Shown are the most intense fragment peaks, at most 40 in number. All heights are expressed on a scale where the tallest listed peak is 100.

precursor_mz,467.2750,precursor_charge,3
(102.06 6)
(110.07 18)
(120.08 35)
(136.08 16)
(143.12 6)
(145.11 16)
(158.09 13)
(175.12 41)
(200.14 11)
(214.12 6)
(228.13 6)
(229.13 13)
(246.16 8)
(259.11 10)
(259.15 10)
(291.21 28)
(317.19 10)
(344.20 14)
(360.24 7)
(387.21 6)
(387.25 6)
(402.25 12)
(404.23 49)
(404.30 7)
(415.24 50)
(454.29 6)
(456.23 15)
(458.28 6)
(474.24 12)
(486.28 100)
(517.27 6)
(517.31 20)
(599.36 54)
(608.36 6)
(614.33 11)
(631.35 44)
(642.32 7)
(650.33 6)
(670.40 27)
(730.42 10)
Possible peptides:
- (+144.10)-AQAALAVNISAAR: 0.99
Modifications: an iTRAQ 4-plex tag on the N-terminus
Calculated monoisotopic mass: 1398.8065 Da
Precursor mass error: -2.4 ppm
Explained intensity: 70%
From protein: T-complex protein 1 subunit zeta (Cct6a, P80317)
Location: 16-28
Protein's organism: Mus musculus
Observed mass: 1398.803 Da
Order taken from the database: A1-Q2
Peak identities:
  145.11 cleaved tag
  158.09 y1-NH3
  175.12 y1
  200.14 int NI-CO
  214.12 int VN
  228.13 int NI
  229.13 y2-NH3
  246.16 y2
  317.19 y3
  344.20 b2
  387.25 a3
  404.23 y4
  415.24 b3
  458.28 a4
  486.28 b4
  517.31 y5
  599.36 b5
  614.33 y6-NH3
  631.35 y6
  670.40 b6
  730.42 y7

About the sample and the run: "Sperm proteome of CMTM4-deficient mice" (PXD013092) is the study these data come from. The origin of the sample is Mus musculus. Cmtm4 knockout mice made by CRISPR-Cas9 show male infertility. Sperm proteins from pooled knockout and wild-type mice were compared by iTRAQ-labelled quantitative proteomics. Sample conditions: material: sperm; itraq mix: Cmtm4 knockout and wild type. The protein sample was treated with trypsin for digestion. MS/MS acquired on Q Exactive.